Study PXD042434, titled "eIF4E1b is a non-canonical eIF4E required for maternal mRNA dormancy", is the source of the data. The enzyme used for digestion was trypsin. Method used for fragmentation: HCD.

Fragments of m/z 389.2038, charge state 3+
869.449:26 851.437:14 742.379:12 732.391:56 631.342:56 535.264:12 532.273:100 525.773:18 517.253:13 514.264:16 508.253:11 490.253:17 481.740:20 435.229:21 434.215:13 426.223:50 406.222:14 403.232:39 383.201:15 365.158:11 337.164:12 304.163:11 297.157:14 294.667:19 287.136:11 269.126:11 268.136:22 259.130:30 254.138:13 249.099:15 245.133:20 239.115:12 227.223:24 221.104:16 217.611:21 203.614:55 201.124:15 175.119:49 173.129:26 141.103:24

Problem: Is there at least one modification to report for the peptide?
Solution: None to report.

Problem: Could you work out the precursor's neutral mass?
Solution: 1164.590 Da, from (m/z − 1.00728) × 3.

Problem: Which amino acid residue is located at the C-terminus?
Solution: It is arginine (R).

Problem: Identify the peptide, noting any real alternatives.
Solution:
* PAQHTVEVER (prob. 0.99)

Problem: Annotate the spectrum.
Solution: 141.103 (a2); 173.129 (TV-CO internal); 175.119 (y1); 201.124 (TV internal); 217.611 (b4 2+); 221.104 (HT-H2O internal); 239.115 (HT internal); 259.130 (b5-H2O 2+); 268.136 (b5 2+); 287.136 (y2-NH3); 297.157 (b3); 304.163 (y2); 337.164 (AQH internal); 383.201 (precursor-H2O 3+); 403.232 (y3); 406.222 (a4); 426.223 (y7-H2O 2+); 434.215 (b4); 435.229 (y7 2+); 490.253 (y8-H2O 2+); 514.264 (y4-H2O); 517.253 (b5-H2O); 525.773 (y9-H2O 2+); 532.273 (y4); 535.264 (b5); 631.342 (y5); 732.391 (y6); 851.437 (y7-H2O); 869.449 (y7)

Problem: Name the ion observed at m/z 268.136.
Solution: m/z 268.136 represents b5 2+, namely the first 5 residues (PAQHT), charge 2+.

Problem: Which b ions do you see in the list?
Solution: b3, b4 and b5.